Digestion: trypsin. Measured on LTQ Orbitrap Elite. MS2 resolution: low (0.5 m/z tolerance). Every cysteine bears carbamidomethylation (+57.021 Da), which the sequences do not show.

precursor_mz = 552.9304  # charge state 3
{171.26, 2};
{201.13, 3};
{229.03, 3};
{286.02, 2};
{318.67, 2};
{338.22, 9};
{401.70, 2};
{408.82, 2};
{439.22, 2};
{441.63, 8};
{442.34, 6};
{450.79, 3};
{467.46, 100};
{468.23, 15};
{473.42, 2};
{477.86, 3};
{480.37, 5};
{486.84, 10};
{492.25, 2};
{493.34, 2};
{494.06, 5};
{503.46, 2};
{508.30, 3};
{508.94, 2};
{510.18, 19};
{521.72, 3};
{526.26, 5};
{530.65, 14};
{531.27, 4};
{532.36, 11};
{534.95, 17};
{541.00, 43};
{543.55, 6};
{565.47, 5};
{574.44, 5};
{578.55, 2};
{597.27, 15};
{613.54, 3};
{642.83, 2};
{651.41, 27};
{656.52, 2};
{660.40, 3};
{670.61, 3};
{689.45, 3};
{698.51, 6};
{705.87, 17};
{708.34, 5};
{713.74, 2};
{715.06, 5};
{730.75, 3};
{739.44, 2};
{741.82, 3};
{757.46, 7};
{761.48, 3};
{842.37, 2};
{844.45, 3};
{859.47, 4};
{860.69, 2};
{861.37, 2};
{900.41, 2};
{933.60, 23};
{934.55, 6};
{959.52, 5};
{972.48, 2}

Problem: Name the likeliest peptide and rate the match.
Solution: DLAKDITSDTSGDYR 99%

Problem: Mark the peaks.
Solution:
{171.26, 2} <n/a>;
{201.13, 3} <a2>;
{229.03, 3} <n/a>;
{286.02, 2} <n/a>;
{318.67, 2} <n/a>;
{338.22, 9} <y2>;
{401.70, 2} <n/a>;
{408.82, 2} <n/a>;
{439.22, 2} <n/a>;
{441.63, 8} <n/a>;
{442.34, 6} <n/a>;
{450.79, 3} <y8^2>;
{467.46, 100} <n/a>;
{468.23, 15} <n/a>;
{473.42, 2} <n/a>;
{477.86, 3} <n/a>;
{480.37, 5} <b9^2>;
{486.84, 10} <n/a>;
{492.25, 2} <n/a>;
{493.34, 2} <n/a>;
{494.06, 5} <n/a>;
{503.46, 2} <n/a>;
{508.30, 3} <n/a>;
{508.94, 2} <n/a>;
{510.18, 19} <y4>;
{521.72, 3} <n/a>;
{526.26, 5} <b5-17>;
{530.65, 14} <b10^2>;
{531.27, 4} <n/a>;
{532.36, 11} <n/a>;
{534.95, 17} <n/a>;
{541.00, 43} <n/a>;
{543.55, 6} <n/a>;
{565.47, 5} <n/a>;
{574.44, 5} <b11^2>;
{578.55, 2} <n/a>;
{597.27, 15} <y5>;
{613.54, 3} <n/a>;
{642.83, 2} <n/a>;
{651.41, 27} <b13-18^2>;
{656.52, 2} <b6>;
{660.40, 3} <b13^2>;
{670.61, 3} <n/a>;
{689.45, 3} <n/a>;
{698.51, 6} <n/a>;
{705.87, 17} <y13-18^2>;
{708.34, 5} <n/a>;
{713.74, 2} <n/a>;
{715.06, 5} <y13^2>;
{730.75, 3} <n/a>;
{739.44, 2} <b7-18>;
{741.82, 3} <n/a>;
{757.46, 7} <b7>;
{761.48, 3} <n/a>;
{842.37, 2} <n/a>;
{844.45, 3} <b8>;
{859.47, 4} <n/a>;
{860.69, 2} <n/a>;
{861.37, 2} <n/a>;
{900.41, 2} <y8>;
{933.60, 23} <n/a>;
{934.55, 6} <n/a>;
{959.52, 5} <b9>;
{972.48, 2} <n/a>

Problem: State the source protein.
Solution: Annexin (A0A8C0Q5K3), residues 185 to 199; the same sequence is also encoded elsewhere (other genes: 1).

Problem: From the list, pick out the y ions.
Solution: y2, y4, y5, y8 and y13.

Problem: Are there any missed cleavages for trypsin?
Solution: 1 (after K4).

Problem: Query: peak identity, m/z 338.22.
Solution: For m/z 338.22, the assignment is y2: the last 2 residues (YR), charge 1+.